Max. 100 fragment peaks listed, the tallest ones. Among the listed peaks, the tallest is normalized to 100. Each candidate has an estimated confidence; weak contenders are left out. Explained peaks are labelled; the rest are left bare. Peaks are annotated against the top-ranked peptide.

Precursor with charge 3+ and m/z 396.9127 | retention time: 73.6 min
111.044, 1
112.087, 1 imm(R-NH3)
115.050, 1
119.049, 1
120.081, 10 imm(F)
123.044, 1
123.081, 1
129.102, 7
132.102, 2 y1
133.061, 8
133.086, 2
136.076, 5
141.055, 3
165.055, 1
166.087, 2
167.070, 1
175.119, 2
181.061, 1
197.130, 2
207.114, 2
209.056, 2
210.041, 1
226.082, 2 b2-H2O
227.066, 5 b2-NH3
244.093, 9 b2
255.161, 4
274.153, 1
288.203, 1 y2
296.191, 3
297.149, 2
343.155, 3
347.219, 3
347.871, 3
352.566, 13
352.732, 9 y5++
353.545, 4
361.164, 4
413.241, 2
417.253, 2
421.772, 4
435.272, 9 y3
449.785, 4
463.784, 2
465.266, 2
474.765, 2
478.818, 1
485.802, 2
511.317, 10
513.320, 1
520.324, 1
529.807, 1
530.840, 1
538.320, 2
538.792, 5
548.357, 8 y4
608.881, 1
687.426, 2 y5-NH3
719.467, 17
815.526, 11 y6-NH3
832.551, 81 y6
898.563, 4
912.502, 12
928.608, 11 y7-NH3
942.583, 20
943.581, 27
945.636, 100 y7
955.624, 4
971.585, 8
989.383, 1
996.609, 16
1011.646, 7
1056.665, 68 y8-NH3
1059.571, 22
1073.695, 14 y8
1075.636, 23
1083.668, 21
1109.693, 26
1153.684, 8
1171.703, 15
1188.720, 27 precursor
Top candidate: DQLKRIFRL
Reliability: secure
Theoretical neutral mass: 1187.7139 Da; Share of listed intensity explained: 51%; From protein: Cyclin-dependent kinase 5 (CDK5, Q00535); Location: 210-218; Protein's organism: Homo sapiens; Measured neutral mass: 1187.716 Da; Order taken from the database: none

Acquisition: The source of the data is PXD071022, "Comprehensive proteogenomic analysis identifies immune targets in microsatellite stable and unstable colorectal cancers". Origin (species): Homo sapiens. Experimental condition: material: primary tumor tissue (colon); clinical group: colorectal adenocarcinoma; extract: HLA class I peptides (W6/32 immunoprecipitation). Digestion protocol: none (no protease). Analysis was carried out on Orbitrap Ascend.